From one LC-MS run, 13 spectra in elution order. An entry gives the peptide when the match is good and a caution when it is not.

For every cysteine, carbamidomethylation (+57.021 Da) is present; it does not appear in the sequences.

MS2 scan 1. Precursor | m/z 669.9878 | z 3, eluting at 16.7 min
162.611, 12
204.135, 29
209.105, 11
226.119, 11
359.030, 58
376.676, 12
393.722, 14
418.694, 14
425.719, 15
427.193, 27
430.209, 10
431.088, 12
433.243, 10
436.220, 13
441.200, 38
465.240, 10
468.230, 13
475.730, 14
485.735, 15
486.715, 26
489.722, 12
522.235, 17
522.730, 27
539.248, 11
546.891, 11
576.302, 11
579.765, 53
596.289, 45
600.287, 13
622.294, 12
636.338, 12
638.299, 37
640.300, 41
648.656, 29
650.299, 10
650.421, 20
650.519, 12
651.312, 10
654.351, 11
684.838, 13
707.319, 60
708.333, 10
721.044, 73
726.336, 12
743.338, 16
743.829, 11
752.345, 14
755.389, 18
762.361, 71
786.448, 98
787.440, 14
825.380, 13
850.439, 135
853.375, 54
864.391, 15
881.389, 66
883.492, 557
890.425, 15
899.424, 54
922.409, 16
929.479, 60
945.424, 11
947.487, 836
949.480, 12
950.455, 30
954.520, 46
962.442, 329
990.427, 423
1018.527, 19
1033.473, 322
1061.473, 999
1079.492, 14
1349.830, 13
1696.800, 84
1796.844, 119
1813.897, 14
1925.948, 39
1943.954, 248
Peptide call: SSHRQPCHAPPLTSGTM(ox)K
Match confidence: 0.99
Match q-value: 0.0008
Precursor neutral mass: 2006.942 Da
Labelled peaks:
y(5)+	539.248
y(6)+	640.300
y(8)+	850.439
y(8)++	425.719
y(9)+	947.487
y(10)+	1018.527
y(15)+	1696.800
b(4)+	468.230
b(5)+	596.289
b(7)+	853.375
b(7)++	427.193
b(8)+	990.427
b(9)+	1061.473
b(10)++	579.765
b(12)++	684.838
y(6)-CH4SO+	576.302
y(6)-H2O+	622.294
y(8)-CH4SO++	393.722
y(9)-CH4SO+	883.492
y(9)-H2O+	929.479
y(9)-H2O++	465.240
y(10)-CH4SO+	954.520
y(14)-NH3++	762.361
b(8)-H2O++	486.715
b(9)-H2O++	522.235
b(9)-NH3++	522.730
b(17)-H2O++	922.409
a(7)+	825.380
a(8)+	962.442
a(9)+	1033.473
precursor-CH4SO+++	648.656
internal HA	209.105
internal QP	226.119

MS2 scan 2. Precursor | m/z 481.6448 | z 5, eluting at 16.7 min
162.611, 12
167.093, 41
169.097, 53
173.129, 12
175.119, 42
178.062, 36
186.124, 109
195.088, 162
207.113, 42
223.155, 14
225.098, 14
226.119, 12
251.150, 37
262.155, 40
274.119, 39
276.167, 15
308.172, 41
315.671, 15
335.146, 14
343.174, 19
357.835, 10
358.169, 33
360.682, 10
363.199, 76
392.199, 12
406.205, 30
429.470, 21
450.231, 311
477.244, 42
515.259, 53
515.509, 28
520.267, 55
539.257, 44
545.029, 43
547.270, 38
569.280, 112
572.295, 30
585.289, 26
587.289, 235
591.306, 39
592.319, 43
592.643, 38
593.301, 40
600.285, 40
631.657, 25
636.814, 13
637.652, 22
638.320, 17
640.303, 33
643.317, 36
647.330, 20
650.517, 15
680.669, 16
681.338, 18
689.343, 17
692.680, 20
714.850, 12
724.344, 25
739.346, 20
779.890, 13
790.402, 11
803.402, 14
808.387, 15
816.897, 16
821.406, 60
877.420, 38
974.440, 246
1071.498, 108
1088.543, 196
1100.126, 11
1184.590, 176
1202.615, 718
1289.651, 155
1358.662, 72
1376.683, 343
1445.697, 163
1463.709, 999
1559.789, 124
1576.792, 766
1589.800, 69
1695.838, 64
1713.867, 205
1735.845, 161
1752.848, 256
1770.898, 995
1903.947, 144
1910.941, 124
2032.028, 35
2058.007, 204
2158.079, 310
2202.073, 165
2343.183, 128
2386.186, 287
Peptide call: GKGSFR(cit)GHLSSSPQRPHHSSTR
Match confidence: 0.90
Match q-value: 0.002
From protein: Myelin basic protein (mbpa, A0A6P6RKG4)
Precursor neutral mass: 2403.188 Da
Labelled peaks:
y(1)+	175.119
y(2)+	276.167
y(3)+	363.199
y(4)+	450.231
y(5)+	587.289
y(6)+	724.344
y(7)+	821.406
y(11)+	1289.651
y(12)+	1376.683
y(13)+	1463.709
y(14)+	1576.792
y(15)+	1713.867
y(16)+	1770.898
y(17)+++	643.317
b(2)+	186.124
b(5)+	477.244
b(19)+++	681.338
y(5)-H2O+	569.280
y(7)-H2O+	803.402
y(9)-NH3+	1088.543
y(10)-NH3++	593.301
y(11)-NH3++	636.814
y(12)-H2O+	1358.662
y(13)-H2O+	1445.697
y(14)-NH3+	1559.789
y(14)-H2O++	779.890
y(15)-H2O+	1695.838
y(16)-H2O+	1752.848
y(16)-NH3++	877.420
y(17)-NH3+	1910.941
y(18)-NH3+	2058.007
y(20)-NH3+	2202.073
b(2)-NH3+	169.097
b(3)-NH3+	226.119
b(12)-H2O+	1184.590
internal GH-CO	167.093
internal GH	195.088
internal HL-CO	223.155
internal HS	225.098
internal HL	251.150
internal GHL	308.172

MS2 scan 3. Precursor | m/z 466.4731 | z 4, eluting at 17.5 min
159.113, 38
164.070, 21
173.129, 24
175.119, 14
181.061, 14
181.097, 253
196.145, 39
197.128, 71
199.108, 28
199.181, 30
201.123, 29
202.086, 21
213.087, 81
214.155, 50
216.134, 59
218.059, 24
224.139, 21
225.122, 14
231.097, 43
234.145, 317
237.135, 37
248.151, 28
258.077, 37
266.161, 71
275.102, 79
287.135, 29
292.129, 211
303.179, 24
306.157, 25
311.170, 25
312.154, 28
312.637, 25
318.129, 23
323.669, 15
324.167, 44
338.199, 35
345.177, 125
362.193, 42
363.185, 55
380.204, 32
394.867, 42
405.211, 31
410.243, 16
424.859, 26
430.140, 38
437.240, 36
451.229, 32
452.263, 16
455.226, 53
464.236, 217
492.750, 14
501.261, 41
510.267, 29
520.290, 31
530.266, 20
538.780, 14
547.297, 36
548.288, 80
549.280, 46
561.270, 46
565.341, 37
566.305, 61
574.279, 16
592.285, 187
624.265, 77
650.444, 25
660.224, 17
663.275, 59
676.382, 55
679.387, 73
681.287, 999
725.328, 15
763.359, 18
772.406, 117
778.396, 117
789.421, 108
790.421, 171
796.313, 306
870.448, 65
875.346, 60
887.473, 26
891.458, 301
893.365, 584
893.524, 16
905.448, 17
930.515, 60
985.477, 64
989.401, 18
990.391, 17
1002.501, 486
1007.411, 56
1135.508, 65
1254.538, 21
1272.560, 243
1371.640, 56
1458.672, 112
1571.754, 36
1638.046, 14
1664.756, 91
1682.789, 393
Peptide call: YQLSVHKNPN(deam)GCTESK
Match confidence: 0.99
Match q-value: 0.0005
From protein: Sodium/potassium-transporting ATPase subunit alpha (atp1a1b, A0A6P6KQ07)
Precursor neutral mass: 1861.863 Da
Labelled peaks:
y(2)+	234.145
y(3)+	363.185
y(4)+	464.236
y(5)+	624.265
y(5)++	312.637
y(6)+	681.287
y(7)+	796.313
y(8)+	893.365
y(9)+	1007.411
y(10)+	1135.508
y(11)+	1272.560
y(11)+++	424.859
y(12)+	1371.640
y(13)+	1458.672
y(14)+	1571.754
b(2)+	292.129
b(3)+	405.211
b(10)+++	394.867
y(2)-H2O+	216.134
y(3)-H2O+	345.177
y(6)-H2O+	663.275
y(9)-H2O+	989.401
y(9)-NH3+	990.391
y(15)-NH3+	1682.789
b(2)-NH3+	275.102
internal LS-CO	173.129
internal LS	201.123
internal PN(deam)	213.087
internal GC	218.059
internal TE	231.097
internal VH	237.135
internal HK	266.161
internal SVH-H2O	306.157
internal TES	318.129
internal SVH	324.167
internal HKN	380.204
internal PN(deam)GC	430.140
internal SVHK	452.263
internal KNPN(deam)	455.226
internal PN(deam)GCTE	660.224

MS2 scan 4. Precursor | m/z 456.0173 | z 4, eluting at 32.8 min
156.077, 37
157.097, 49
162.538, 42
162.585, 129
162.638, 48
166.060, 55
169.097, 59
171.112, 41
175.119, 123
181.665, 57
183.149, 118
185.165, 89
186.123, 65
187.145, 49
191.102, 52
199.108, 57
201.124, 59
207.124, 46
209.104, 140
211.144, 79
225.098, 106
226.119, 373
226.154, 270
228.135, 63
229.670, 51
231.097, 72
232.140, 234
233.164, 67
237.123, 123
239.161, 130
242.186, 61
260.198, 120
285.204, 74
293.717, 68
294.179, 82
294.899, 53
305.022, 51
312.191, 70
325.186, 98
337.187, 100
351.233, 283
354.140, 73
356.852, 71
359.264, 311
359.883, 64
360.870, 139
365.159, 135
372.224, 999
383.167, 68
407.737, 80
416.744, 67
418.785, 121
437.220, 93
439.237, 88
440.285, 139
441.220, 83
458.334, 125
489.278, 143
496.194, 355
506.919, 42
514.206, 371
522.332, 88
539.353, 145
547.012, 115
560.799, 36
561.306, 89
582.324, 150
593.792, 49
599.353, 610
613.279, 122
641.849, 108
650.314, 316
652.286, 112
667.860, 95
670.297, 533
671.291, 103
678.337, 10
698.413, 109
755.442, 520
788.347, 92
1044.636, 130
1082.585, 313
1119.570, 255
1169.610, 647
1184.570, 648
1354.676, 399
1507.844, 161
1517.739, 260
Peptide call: KPTIVISHEDDKVVIK
Match confidence: 0.99
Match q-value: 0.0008
Precursor neutral mass: 1820.040 Da
Labelled peaks:
y(2)+	260.198
y(3)+	359.264
y(4)+	458.334
y(4)++	229.670
y(5)++	293.717
y(6)++	351.233
y(9)+	1082.585
y(10)+	1169.610
y(11)++	641.849
b(2)+	226.154
b(4)+	440.285
b(5)+	539.353
b(10)++	560.799
y(2)-H2O+	242.186
y(5)-NH3++	285.204
b(5)-NH3+	522.332
internal PTI-H2O	294.179
internal PTI	312.191
internal SHE	354.140

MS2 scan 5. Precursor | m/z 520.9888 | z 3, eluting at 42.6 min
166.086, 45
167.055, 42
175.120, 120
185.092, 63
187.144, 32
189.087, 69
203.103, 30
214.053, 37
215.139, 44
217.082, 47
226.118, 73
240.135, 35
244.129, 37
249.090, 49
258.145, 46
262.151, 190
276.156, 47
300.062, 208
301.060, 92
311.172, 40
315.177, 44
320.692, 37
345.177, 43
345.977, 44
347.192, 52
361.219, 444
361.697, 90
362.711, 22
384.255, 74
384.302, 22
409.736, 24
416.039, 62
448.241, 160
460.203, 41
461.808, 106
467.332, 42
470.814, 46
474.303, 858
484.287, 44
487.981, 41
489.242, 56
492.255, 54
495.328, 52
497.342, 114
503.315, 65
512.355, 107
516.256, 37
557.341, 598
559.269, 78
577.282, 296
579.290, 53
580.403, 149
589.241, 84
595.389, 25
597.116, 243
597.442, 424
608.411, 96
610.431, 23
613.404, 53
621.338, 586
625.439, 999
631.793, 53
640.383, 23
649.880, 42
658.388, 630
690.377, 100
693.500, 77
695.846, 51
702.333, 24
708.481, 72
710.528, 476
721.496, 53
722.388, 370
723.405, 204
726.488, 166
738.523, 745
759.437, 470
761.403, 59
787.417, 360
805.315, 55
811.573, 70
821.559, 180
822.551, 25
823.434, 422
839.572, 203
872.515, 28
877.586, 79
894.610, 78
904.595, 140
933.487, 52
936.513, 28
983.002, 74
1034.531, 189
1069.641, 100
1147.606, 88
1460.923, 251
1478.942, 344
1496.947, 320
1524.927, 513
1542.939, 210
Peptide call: K(me)LKGAILTTM(ox)LVSR
Match confidence: 0.45
Other candidates: KLK(me)GAILTTM(ox)LVSR - 0.45
The site of the modification is ambiguous.
Precursor neutral mass: 1559.945 Da
Labelled peaks, assuming the first:
y(1)+	175.120
y(2)+	262.151
y(3)+	361.219
y(4)+	474.303
y(5)+	621.338
y(5)++	311.172
y(6)+	722.388
y(6)++	361.697
y(7)+	823.434
y(8)+	936.513
b(5)+	512.355
b(6)+	625.439
b(7)+	738.523
b(8)+	839.572
b(9)++	470.814
y(5)-CH4SO+	557.341
y(6)-CH4SO+	658.388
y(7)-CH4SO+	759.437
y(8)-CH4SO+	872.515
b(5)-NH3+	495.328
b(6)-NH3+	608.411
b(7)-NH3+	721.496
b(8)-H2O+	821.559
b(8)-NH3+	822.551
b(9)-H2O++	461.808
b(10)-H2O+	1069.641
a(6)+	597.442
a(7)+	710.528
a(8)+	811.573

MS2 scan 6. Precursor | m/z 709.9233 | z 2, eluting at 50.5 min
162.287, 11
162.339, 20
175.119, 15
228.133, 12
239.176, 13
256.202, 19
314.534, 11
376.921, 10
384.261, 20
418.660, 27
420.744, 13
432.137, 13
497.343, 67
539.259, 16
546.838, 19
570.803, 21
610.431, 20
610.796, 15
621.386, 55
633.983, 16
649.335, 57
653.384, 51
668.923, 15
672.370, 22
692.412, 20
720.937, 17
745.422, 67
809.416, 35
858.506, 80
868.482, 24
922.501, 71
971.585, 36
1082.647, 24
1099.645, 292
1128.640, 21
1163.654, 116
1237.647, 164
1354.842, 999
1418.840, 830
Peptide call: LK(me)GAILTTM(ox)LATR
Match confidence: 0.40
Precursor neutral mass: 1417.832 Da
Labelled peaks:
y(1)+	175.119
y(7)+	809.416
y(8)+	922.501
y(11)+	1163.654
y(12)++	653.384
b(2)+	256.202
b(4)+	384.261
b(5)+	497.343
b(6)+	610.431
y(7)-CH4SO+	745.422
y(8)-CH4SO+	858.506
y(9)-CH4SO+	971.585
y(11)-CH4SO+	1099.645
y(12)-CH4SO++	621.386
b(2)-NH3+	239.176
precursor+	1418.840

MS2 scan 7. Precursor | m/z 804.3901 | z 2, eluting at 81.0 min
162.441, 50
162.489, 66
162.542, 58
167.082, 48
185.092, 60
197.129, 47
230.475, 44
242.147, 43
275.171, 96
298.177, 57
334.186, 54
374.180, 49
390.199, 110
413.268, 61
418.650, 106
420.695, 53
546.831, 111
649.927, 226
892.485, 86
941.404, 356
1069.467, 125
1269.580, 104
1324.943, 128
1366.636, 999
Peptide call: AAVPSIQYCLDN(deam)GAK
Match confidence: 0.90
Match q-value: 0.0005
Precursor neutral mass: 1606.766 Da
Labelled peaks:
y(3)+	275.171
y(4)+	390.199
y(8)+	941.404
y(9)+	1069.467
y(11)+	1269.580
y(12)+	1366.636
b(3)+	242.147
internal PS-H2O	167.082
internal PS	185.092
internal VP	197.129
internal PSI	298.177

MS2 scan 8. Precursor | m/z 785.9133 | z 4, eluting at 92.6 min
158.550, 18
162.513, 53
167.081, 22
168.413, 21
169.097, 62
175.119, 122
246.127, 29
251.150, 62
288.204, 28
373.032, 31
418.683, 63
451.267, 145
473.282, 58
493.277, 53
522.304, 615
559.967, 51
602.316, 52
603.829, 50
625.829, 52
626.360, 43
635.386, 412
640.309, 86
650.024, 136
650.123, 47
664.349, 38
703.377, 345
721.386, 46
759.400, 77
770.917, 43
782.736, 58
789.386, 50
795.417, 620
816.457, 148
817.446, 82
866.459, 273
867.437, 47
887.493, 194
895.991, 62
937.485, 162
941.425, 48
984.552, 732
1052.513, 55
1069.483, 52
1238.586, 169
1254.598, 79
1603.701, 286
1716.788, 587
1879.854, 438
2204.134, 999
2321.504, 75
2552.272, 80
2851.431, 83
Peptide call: N(deam)SKPVHTTILNPHVHLIGEDAACIAYIR
Match confidence: 0.70
Other candidates: NSKPVHTTILN(deam)PHVHLIGEDAACIAYIR - 0.10
The site of the modification is ambiguous.
Precursor neutral mass: 3139.624 Da
Labelled peaks, assuming the first:
y(1)+	175.119
y(2)+	288.204
y(3)+	451.267
y(4)+	522.304
y(5)+	635.386
y(6)+	795.417
y(7)+	866.459
y(8)+	937.485
y(9)+	1052.513
y(11)+	1238.586
y(19)+++	721.386
y(25)++++	703.377
b(6)+	664.349
b(11)++	603.829
b(20)+	2204.134
b(22)+++	782.736
internal HL	251.150

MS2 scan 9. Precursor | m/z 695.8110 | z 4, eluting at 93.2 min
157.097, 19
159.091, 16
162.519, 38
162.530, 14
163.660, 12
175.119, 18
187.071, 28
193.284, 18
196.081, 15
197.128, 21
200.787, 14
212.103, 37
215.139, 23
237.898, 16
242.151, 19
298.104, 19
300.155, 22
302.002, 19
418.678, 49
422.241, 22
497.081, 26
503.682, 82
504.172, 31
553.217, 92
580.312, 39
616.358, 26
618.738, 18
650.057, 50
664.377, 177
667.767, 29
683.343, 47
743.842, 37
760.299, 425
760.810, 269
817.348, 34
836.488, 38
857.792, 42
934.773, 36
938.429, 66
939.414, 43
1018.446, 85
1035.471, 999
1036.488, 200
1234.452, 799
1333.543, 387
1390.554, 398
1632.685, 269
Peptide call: N(deam)DQEHHEDVEVGELLPNEDGTFQK
Match confidence: 0.70
Other candidates: NDQ(deam)EHHEDVEVGELLPNEDGTFQK - 0.10
The site of the modification is ambiguous.
Precursor neutral mass: 2779.215 Da
Labelled peaks, assuming the first:
y(3)+	422.241
y(5)+	580.312
y(8)+	938.429
y(9)+	1035.471
b(8)++	503.682
b(9)++	553.217
b(10)+	1234.452
b(11)+	1333.543
b(12)+	1390.554
b(13)++	760.299
b(14)+	1632.685
y(9)-NH3+	1018.446
internal VG	157.097
internal GE	187.071
internal PN	212.103
internal GEL	300.155

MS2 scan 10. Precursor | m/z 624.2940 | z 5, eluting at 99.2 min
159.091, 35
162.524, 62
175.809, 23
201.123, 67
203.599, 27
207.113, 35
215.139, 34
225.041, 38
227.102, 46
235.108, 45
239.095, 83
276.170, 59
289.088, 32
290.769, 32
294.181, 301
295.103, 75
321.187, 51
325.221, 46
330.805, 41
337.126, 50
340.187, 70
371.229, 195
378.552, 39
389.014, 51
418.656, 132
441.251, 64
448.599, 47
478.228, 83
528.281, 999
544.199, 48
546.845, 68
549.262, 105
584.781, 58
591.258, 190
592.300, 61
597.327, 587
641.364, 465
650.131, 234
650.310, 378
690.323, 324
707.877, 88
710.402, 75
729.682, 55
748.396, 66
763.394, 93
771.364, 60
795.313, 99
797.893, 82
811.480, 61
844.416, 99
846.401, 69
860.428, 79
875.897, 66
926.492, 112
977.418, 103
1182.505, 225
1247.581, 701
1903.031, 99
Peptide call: KIEPELQDDAEVHSHDCSTN(deam)GLISFFK
Match confidence: 0.90
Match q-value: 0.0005
Precursor neutral mass: 3116.434 Da
Labelled peaks:
y(2)+	294.181
y(3)+	441.251
y(4)+	528.281
y(5)+	641.364
y(5)++	321.187
y(7)+	811.480
y(8)+	926.492
y(15)++	875.897
b(3)+	371.229
b(5)+	597.327
b(6)+	710.402
b(21)++	1182.505
y(2)-H2O+	276.170
internal IS	201.123
internal SF-CO	207.113
internal EP	227.102
internal SF	235.108
internal IEP	340.187

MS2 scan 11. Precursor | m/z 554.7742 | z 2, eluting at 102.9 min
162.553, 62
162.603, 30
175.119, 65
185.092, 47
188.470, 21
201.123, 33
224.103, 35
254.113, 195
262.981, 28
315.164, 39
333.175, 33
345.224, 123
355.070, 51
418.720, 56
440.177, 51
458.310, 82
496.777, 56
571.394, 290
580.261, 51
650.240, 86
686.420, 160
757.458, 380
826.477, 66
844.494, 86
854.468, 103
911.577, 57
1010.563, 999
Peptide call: S(ph)PSADLLGLR
Match confidence: 0.80
Other candidates: SPS(ph)ADLLGLR - 0.20
The site of the modification is ambiguous.
Precursor neutral mass: 1107.534 Da
Labelled peaks, assuming the first:
y(1)+	175.119
y(3)+	345.224
y(4)+	458.310
y(5)+	571.394
y(6)+	686.420
y(7)+	757.458
y(8)+	844.494
y(8)-H2O+	826.477
b(3)-H3PO4+	254.113
b(5)-H3PO4+	440.177
internal PS	185.092

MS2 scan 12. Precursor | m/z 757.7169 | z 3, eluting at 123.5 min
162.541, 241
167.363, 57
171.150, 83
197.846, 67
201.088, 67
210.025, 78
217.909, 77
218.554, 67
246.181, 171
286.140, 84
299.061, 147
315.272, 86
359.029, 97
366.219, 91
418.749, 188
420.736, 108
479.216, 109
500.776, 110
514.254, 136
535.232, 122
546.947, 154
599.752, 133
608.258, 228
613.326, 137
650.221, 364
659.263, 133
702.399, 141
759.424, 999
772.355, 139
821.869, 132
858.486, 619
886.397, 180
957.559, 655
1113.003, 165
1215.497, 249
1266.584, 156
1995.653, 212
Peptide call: DGEKNN(deam)INAEEVVVGDLVEVK
Match confidence: 0.50
Other candidates: DGEKN(deam)NINAEEVVVGDLVEVK - 0.45
The site of the modification is ambiguous.
From protein: Sodium/potassium-transporting ATPase subunit alpha (LOC113044615, A0A6P6JLB6)
Precursor neutral mass: 2270.129 Da
Labelled peaks, assuming the first:
y(2)+	246.181
y(6)+	702.399
y(7)+	759.424
y(8)+	858.486
y(9)+	957.559
b(6)+	659.263
b(7)+	772.355
b(8)+	886.397
b(9)++	479.216
b(11)+	1215.497
b(11)++	608.258
b(10)-NH3++	535.232
b(11)-NH3++	599.752
internal AE	201.088
internal GDL	286.140

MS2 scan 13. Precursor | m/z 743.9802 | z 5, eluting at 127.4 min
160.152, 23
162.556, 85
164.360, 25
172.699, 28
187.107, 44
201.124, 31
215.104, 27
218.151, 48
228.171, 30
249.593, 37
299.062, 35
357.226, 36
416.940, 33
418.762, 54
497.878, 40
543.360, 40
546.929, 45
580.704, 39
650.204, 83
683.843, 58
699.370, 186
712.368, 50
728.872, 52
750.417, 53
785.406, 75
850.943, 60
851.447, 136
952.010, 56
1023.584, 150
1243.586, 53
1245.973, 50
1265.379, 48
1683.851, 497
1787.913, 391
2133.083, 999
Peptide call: DVKPKPTSIDDSTALDMLSSDFSAVAPVKPSAPEAK picked at isotope +1
Match confidence: 0.60
Precursor neutral mass: 3714.865 Da (M+1 peak)
Labelled peaks:
y(2)+	218.151
y(7)+	699.370
y(10)+	1023.584
y(17)++	850.943
y(18)+	1787.913
b(2)+	215.104
b(16)+	1683.851
y(2)-NH3+	201.124
b(13)-H2O++	683.843
a(2)+	187.107
internal VK	228.171
y(17)++ M+1	851.447

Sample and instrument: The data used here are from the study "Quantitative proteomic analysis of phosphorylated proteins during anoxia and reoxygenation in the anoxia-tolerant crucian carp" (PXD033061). The sample was obtained from Carassius carassius. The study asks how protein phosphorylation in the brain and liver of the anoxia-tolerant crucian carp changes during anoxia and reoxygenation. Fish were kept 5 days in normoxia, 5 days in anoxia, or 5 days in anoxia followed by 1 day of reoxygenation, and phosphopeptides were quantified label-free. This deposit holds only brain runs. Sample details: material: brain; extract: phosphopeptides (TiO2 enrichment). Enzyme: trypsin. Acquired on Q Exactive.